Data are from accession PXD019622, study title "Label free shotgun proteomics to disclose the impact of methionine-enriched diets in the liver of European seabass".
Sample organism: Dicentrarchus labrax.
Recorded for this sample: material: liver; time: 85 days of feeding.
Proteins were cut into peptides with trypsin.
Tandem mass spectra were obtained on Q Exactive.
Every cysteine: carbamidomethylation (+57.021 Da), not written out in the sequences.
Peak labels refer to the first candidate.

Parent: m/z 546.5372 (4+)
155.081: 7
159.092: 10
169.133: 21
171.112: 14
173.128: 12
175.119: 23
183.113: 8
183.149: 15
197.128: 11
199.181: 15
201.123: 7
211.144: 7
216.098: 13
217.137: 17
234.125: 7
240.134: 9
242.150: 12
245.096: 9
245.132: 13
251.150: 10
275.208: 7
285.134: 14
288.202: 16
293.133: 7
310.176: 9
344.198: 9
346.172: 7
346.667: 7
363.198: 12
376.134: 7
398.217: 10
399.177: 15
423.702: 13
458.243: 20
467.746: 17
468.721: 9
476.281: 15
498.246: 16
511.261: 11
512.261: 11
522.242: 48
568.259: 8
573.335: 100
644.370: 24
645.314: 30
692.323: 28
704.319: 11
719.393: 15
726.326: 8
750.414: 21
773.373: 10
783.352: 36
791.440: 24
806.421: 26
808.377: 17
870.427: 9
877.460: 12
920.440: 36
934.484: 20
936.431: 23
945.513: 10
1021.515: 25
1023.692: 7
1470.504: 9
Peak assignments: 216.10 (int. SGA) | 234.13 (a2) | 275.21 (y2) | 399.18 (b3) | 467.75 (y9^2) | 468.72 (b7^2) | 498.25 (b4) | 511.26 (y10^2) | 645.31 (b5) | 719.39 (y6) | 806.42 (y7) | 808.38 (b6) | 877.46 (y8) | 934.48 (y9) | 936.43 (b7) | 1021.52 (y10)
Proposed sequence: NFHVFYQLLSGASDDTLKK, very likely, 90%
Modifications: none
Calculated mass: 2182.1059 Da
Error: +6.3 ppm
Backbone bonds with an ion: 11 of 18
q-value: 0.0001
Protein: Unconventional myosin-Ib (myo1b, A0A8C4HEV1)
Position in protein: 201-219
Measured neutral mass: 2182.120 Da
Order not shown by the fragments: N1-H3, D14-L17